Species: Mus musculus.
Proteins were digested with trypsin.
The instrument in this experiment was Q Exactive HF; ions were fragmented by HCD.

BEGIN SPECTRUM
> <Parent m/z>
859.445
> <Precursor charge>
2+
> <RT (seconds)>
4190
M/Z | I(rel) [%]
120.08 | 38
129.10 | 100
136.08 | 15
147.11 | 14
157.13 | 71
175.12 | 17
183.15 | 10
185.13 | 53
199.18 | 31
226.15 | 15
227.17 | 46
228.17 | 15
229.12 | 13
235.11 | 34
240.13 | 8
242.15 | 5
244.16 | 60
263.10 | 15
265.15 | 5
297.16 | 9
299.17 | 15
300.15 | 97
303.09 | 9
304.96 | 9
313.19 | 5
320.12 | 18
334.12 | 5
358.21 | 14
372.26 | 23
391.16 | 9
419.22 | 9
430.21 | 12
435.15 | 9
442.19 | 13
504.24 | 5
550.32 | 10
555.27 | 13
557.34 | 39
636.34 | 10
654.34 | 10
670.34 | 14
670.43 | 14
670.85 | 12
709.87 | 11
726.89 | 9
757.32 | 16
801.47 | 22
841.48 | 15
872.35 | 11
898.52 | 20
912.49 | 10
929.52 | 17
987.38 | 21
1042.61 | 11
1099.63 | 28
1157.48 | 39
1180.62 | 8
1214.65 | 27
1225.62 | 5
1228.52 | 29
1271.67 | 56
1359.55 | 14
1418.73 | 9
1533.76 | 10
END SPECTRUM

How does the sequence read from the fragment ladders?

The precursor at m/z 859.445 with charge 2+ has a neutral mass of 1716.875 Da.

y series, C-terminal end first, starting from the mass of water plus a proton (19.018):
y1 147.11: +128.09 = K
y2 244.16: +97.05 = P
y3 372.26: +128.10 = K
y5 557.34: +185.08 = a gap that could be A + N, or G + Q
y6 670.43: +113.09 = L/I
y7 801.47: +131.04 = M
y8 929.52: +128.05 = Q
y9 1042.61: +113.09 = L/I
y10 1099.63: +57.02 = G
y11 1214.65: +115.02 = perhaps D
y12 1271.67: +57.02 = G
y13 1418.73: +147.06 = F
y14 1533.76: +115.03 = D
Gap between the last y ion and the whole peptide (MH+): 184.12 = a gap that could be A + L/I

Take a proton (1.007) as the start and read the b series from the N-terminus:
b2 185.13: +184.12 = a gap that could be A + L/I
b3 300.15: +115.02 = D
b5 504.24: +204.09 = a gap that could be F + G

Reading, N- to C-terminus: [184.12 Da]DFG[115.02 Da]GLQML[185.08 Da]KPK (unresolved stretches are given as masses). Any L could be I.

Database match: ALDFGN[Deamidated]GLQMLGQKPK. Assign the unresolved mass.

Gap 184.12 -> AL (184.121)
Gap 115.02 -> N[Deamidated] (115.027)
Gap 185.08 -> GQ (185.080)
Calculated mass 1716.887 Da; observed 1716.875 Da.

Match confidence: 99%
Fragment annotation: 129.10 is y1-H2O; 300.15 is b3; 157.13 is a2; 244.16 is y2; 1271.67 is y12; 185.13 is b2; 557.34 is y5; 120.08 is Imm-F; 235.11 is int DF-CO; 1099.63 is y10; 1214.65 is y11; 372.26 is y3; 801.47 is y7; 320.12 is int DFG; 929.52 is y8; 226.15 is y2-H2O; 263.10 is int DF; 299.17 is int GLQ; 670.43 is y6; 147.11 is y1; 229.12 is int LD; 430.21 is int GLQM; 709.87 is y13^2; 1042.61 is y9; 550.32 is y10^2; 912.49 is y8-NH3; 1533.76 is y14; 636.34 is y12^2; 1418.73 is y13; 435.15 is int DFGN[Deamidated]; 504.24 is b5; 242.15 is int LQ